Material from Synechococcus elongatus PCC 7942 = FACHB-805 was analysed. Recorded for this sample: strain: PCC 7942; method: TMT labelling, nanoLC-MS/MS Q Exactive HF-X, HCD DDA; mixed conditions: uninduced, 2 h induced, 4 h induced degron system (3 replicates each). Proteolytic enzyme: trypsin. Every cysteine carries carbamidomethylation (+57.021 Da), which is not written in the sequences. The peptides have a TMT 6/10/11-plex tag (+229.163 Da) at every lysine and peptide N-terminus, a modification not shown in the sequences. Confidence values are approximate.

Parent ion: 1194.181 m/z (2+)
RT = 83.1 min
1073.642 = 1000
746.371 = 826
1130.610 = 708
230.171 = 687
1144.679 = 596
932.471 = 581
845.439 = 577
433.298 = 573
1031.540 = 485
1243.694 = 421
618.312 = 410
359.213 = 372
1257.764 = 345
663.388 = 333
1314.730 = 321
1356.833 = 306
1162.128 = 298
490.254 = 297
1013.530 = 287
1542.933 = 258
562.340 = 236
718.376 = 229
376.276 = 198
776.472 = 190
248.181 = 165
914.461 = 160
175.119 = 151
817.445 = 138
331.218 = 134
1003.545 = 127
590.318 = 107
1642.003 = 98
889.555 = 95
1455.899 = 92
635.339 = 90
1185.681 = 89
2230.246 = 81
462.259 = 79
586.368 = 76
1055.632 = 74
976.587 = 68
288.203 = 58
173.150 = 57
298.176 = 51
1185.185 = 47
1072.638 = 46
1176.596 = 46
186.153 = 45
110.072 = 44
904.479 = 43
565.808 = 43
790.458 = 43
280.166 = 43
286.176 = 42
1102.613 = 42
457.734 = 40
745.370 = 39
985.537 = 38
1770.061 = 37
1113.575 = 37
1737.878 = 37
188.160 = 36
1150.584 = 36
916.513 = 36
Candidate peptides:
1) EMQQVSVVIAPSLLTEGK: 99%
Formula: C100[13C]8H185N23[15N]2O32S
Theoretical neutral mass: 2386.3547 Da
Explained intensity: 89%
Backbone bonds with an ion: 17 of 17
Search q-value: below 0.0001
Organism: Synechococcus elongatus
Order not shown by the fragments: none
Identified fragments: y_1 (376.28) | y_2 (433.30) | y_3 (562.34) | y_4 (663.39) | y_5 (776.47) | y_6 (889.56) | y_7 (976.59) | y_8 (1073.64) | y_9 (1144.68) | y_10 (1257.76) | y_11 (1356.83) | y_12 (1455.90) | y_13 (1542.93) | y_14 (1642.00) | y_15 (1770.06) | b_1 (359.21) | b_2 (490.25) | b_3 (618.31) | b_4 (746.37) | b_5 (845.44) | b_6 (932.47) | b_7 (1031.54) | b_8 (1130.61) | b_9 (1243.69) | b_10 (1314.73) | y_8-18 (1055.63) | b_6-18 (914.46) | b_7-18 (1013.53) | b_8-17 (1113.58) | a_1 (331.22) | a_2 (462.26) | a_3 (590.32) | a_4 (718.38) | a_5 (817.45) | a_6 (904.48) | a_7 (1003.55) | a_8 (1102.61) | parent-18(2+) (1185.19) | parent-17(2+) (1185.68) | int PSL-18 (280.17) | int VSV (286.18) | int PSL (298.18) | intact tag (230.17)